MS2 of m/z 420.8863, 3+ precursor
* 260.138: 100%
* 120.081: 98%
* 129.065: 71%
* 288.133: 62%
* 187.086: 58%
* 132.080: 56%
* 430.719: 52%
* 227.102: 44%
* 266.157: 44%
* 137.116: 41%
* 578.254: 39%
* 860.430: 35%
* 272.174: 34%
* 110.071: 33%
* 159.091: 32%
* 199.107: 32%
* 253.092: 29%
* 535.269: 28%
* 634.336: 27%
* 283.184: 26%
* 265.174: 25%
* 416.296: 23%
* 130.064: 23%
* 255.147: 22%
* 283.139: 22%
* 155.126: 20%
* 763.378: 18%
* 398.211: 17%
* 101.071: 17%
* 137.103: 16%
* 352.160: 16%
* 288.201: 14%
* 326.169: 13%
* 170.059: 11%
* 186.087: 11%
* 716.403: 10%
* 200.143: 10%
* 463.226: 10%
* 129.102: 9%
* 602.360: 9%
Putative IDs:
1) TWIPEVHDQK(+8) (99%)
Mods: a heavy SILAC label on K10 | Elemental formula: C51[13C]6H85N13[15N]2O17 | Calculated mass: 1259.6390 Da | Error: -1.5 ppm | Intensity explained: 52% | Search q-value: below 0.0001 | From protein: ATP-dependent RNA helicase DDX24 (DDX24, Q9GZR7) | Precursor neutral mass: 1259.637 Da
Ion assignments: 101.071 (imm(Q)), 110.071 (imm(H)), 137.116 (y1-H2O+), 155.126 (y1+), 159.091 (imm(W)), 260.138 (a2+), 265.174 (y2-H2O+), 266.157 (y2-NH3+), 283.184 (y2+), 288.133 (b2+), 326.169 (int. PEV), 352.160 (int. VHD), 398.211 (y3+), 430.719 (y7++), 463.226 (int. PEVH), 535.269 (y4+), 578.254 (int. PEVHD), 634.336 (y5+), 763.378 (y6+), 860.430 (y7+)

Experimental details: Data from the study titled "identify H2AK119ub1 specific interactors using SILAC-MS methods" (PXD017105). This sample is of Homo sapiens origin. The sample: strain: HEK293T; material: nuclear extract pull-down; extract: mononucleosome pull-down, in-gel digest; bait: H2AK119ub1 mononucleosome and unmodified H2A mononucleosome mixed. Digestion of the proteins employed trypsin. For these measurements the instrument was Q Exactive and fragmentation was done by HCD.